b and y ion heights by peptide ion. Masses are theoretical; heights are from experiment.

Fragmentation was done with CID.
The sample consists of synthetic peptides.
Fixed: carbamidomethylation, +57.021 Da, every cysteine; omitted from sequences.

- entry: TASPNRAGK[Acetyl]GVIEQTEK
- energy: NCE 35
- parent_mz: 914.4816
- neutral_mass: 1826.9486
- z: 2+
   mass/charge      Intensity     assignment
============================================
       260.124              1             b3
       276.155              2             y2
       357.177              3             b4
       377.203             19             y3
       378.193              2           b8++
       452.243              6           y8++
       463.246              3           b9++
       471.220              3             b5
       491.757              2          b10++
       505.262             18             y4
       541.291              5          b11++
       565.806              3          y10++
       597.833              7          b12++
       601.325              4          y11++
       627.321             13             b6
       634.304             38             y5
       662.354              6          b13++
       679.375              1          y12++
       698.358             12             b7
       726.384             20          b14++
       736.397              2          y13++
       747.388             46             y6
       755.379             16             b8
       776.908             17          b15++
       784.923             62          y14++
       828.439             41          y15++
       841.429             26          b16++
       846.457              9             y7
       863.958              7          y16++
       903.478             25             y8
       925.485             32             b9
       982.506              8            b10
      1073.584              7             y9
      1081.575             64            b11
      1130.605             19            y10
      1194.659            100            b12
      1201.642             14            y11
      1323.702             92            b13
      1357.743              1            y12
      1451.760             35            b14
      1471.786              2            y13
      1552.808             18            b15
      1568.839             10            y14
      1681.850             23            b16

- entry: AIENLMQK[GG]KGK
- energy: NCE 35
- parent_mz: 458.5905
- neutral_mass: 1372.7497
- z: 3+
   mass/charge      Intensity     assignment
============================================
       185.128              5             b2
       417.237              2           y6++
       530.800              5           y8++
       595.322            100           y9++
       651.864              2          y10++

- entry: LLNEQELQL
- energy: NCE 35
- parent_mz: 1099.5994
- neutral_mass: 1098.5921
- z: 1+
   mass/charge      Intensity     assignment
============================================
       470.261              2             b4
       598.320             11             b5
       630.346              6             y5
       727.362             36             b6
       759.388              3             y6
       840.446             61             b7
       873.431              6             y7
       968.505            100             b8
       986.515              2             y8

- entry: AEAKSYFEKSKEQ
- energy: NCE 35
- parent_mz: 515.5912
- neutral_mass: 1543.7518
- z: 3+
   mass/charge      Intensity     assignment
============================================
       200.613              5           b4++
       201.087             13             b2
       272.124              3             b3
       276.119              3             y2
       310.174              5           y5++
       325.661              3           b6++
       374.695              3           y6++
       399.195              4           b7++
       400.219              4             b4
       404.214              4             y3
       448.230              4           y7++
       463.716              7           b8++
       487.251              9             b5
       491.246             45             y4
       527.764              4           b9++
       529.761              5           y8++
       571.280              7          b10++
       573.277             59           y9++
       619.341             21             y5
       635.327             12          b11++
       637.325             49          y10++
       650.314              9             b6
       672.843            100          y11++
       699.849              9          b12++
       737.365             12          y12++
       748.384              8             y6
       797.383              7             b7
       895.452              3             y7
       926.425              5             b8
      1145.547              3             y9

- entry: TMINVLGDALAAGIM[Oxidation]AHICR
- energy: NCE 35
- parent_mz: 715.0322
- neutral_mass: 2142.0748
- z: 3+
   mass/charge      Intensity     assignment
============================================
       233.095              7             b2
       335.150              1             y2
       346.180              3             b3
       448.234              1             y3
       460.222              3             b4
       487.239              2           y8++
       522.758              2           y9++
       558.276              4          y10++
       559.291             16             b5
       585.293              2             y4
       614.818              4          y11++
       650.337              5          y12++
       656.330              4             y5
       672.375             11             b6
       707.850              3          y13++
       729.396              2             b7
       736.361             74          y14++
       792.903            100          y15++
       803.365              3             y6
       842.437             23          y16++
       844.423              2             b8
       848.431              2          b17++
       899.459             66          y17++
       915.460              2             b9
       916.449              1             y7
       956.001            100          y18++
       973.471              3             y8
      1028.544              1            b10
      1044.508              2             y9
      1115.545              1            y10
      1170.619              1            b12

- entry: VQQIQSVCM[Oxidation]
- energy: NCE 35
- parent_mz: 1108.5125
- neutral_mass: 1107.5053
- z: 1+
   mass/charge      Intensity     assignment
============================================
       326.084              8             y2
       356.193              7             b3
       425.152              5             y3
       469.277             11             b4
       512.184             13             y4
       597.336             28             b5
       640.243             44             y5
       684.367             27             b6
       753.327             24             y6
       783.436            100             b7
       881.386             28             y7
       943.467             30             b8
      1009.444              2             y8

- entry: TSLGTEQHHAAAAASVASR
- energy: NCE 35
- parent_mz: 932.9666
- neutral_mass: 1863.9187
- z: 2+
   mass/charge      Intensity     assignment
============================================
       333.188              4             y3
       359.193              2             b4
       402.222              7           y9++
       432.257              2             y4
       437.741              4          y10++
       460.240              4             b5
       496.233              4           b9++
       506.270              4          y11++
       519.289             15             y5
       531.752              7          b10++
       567.270              7          b11++
       574.800              9          y12++
       589.283              7             b6
       590.326             20             y6
       602.789              4          b12++
       661.363             57             y7
       673.826             13          b14++
       703.350              9          y14++
       717.341              9             b7
       732.400             26             y8
       753.874              2          y15++
       782.385             26          y16++
       802.395             11          b17++
       803.437             52             y9
       838.927             26          y17++
       845.911             11          b18++
       854.400             30             b8
       874.474             98            y10
       991.459             20             b9
      1011.533            100            y11
      1062.496             20            b10
      1133.533             20            b11
      1148.592             54            y12
      1204.571             30            b12
      1275.608             15            b13
      1276.651             20            y13
      1346.645              9            b14
      1405.693              7            y14
      1433.677              7            b15
      1532.745              7            b16
      1563.762              4            y16
      1603.782              4            b17
      1690.814              4            b18

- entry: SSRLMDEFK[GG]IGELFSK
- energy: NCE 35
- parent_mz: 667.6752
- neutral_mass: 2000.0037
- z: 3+
   mass/charge      Intensity     assignment
============================================
       234.145              6             y2
       312.174              1           y5++
       331.172              5             b3
       381.213             11             y3
       397.226              2           y7++
       410.187              2           b7++
       444.257              5             b4
       483.721              2           b8++
       494.297             18             y4
       518.295             17           y8++
       575.297             23             b5
       591.830             16           y9++
       604.790             45           b9++
       623.340             16             y5
       656.351             13          y10++
       680.361            100             y6
       690.324             43             b6
       713.864              3          y11++
       754.364             12          b12++
       779.385              3          y12++
       793.445             94             y7
       810.906              6          b13++
       819.367             35             b7
       835.927              3          y13++
       884.440              5          b14++
       913.977              2          y14++
       927.956              6          b15++
       966.435             53             b8
      1035.583              7             y8
      1208.573              2             b9

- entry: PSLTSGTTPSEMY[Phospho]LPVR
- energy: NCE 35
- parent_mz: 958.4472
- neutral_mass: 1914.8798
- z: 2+
   mass/charge      Intensity     assignment
============================================
       298.176              2             b3
       371.240             10             y3
       399.224              4             b4
       484.324              8             y4
       486.256              3             b5
       543.277              4             b6
       586.265              4           y9++
       636.788              2          y10++
       644.325              3             b7
       687.312              4          y11++
       715.823              3          y12++
       727.354             29             y5
       745.373             12             b8
       759.339              7          y13++
       809.863              3          y14++
       842.425              3             b9
       858.394             16             y6
       866.405              5          y15++
       909.921              9          y16++
       929.457             10            b10
      1058.500              5            b11
      1074.469              8             y8
      1171.522            100             y9
      1189.541              3            b12
      1272.569             18            y10
      1373.617              7            y11
      1430.639             10            y12
      1432.570              4            b13
      1517.671             12            y13
      1545.654              5            b14
      1618.718              3            y14
      1741.775              5            b16

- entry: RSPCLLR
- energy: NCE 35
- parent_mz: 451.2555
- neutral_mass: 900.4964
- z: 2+
   mass/charge      Intensity     assignment
============================================
       175.119             62             y1
       244.140             10             b2
       251.116              3           b4++
       288.203              4             y2
       307.658              5           b5++
       329.689             20           y5++
       341.193              1             b3
       364.200              5           b6++
       373.205              4           y6++
       401.287              9             y3
       501.224             20             b4
       561.318              5             y4
       614.308             52             b5
       658.370             67             y5
       727.392            100             b6
       745.403             66             y6

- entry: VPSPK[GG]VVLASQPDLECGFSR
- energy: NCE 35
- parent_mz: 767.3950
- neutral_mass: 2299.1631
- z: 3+
   mass/charge      Intensity     assignment
============================================
       262.151              4             y2
       284.160              3             b3
       409.219              3             y3
       411.248              1           b7++
       466.241              6             y4
       467.790              4           b8++
       503.308             17           b9++
       540.743             97           y9++
       546.824             11          b10++
       604.772              5          y10++
       610.854             41          b11++
       623.351              3             b5
       626.271             16             y5
       648.288              6          y11++
       659.380              6          b12++
       683.806              6          y12++
       716.893              3          b13++
       722.420              7             b6
       740.348              7          y13++
       755.314             24             y6
       789.883              2          y14++
       821.488              6             b7
       837.957             11          b15++
       839.417              2          y15++
       868.398              7             y7
       917.972              4          b16++
       934.572              9             b8
       946.483              2          b17++
       960.486              1          y16++
       983.425              4             y8
      1005.609             16             b9
      1009.012              4          y17++
      1020.017              7          b18++
      1052.528              2          y18++
      1063.533              4          b19++
      1080.478            100             y9
      1092.641              6            b10
      1208.536              3            y10
      1220.700             23            b11
      1295.568              2            y11
      1366.606              1            y12

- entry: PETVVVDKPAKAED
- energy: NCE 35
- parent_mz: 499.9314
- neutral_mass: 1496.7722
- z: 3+
   mass/charge      Intensity     assignment
============================================
       227.103             18             b2
       231.613              3           y4++
       263.087              2             y2
       315.658             16           y6++
       328.150              6             b3
       334.124              2             y3
       379.706             81           y7++
       427.219             11             b4
       434.742              3           b8++
       437.219              3           y8++
       462.219             22             y4
       483.269              5           b9++
       486.753             10           y9++
       518.787              1          b10++
       526.287             18             b5
       533.257              5             y5
       536.288             17          y10++
       582.835              6          b11++
       585.822             11          y11++
       618.353              3          b12++
       625.356             27             b6
       630.309             71             y6
       636.346            100          y12++
       682.875             66          b13++
       700.867             41          y13++
       740.383             19             b7
       758.404             35             y7
       868.477              2             b8
       873.431              5             y8
       972.500              3             y9
      1071.568              2            y10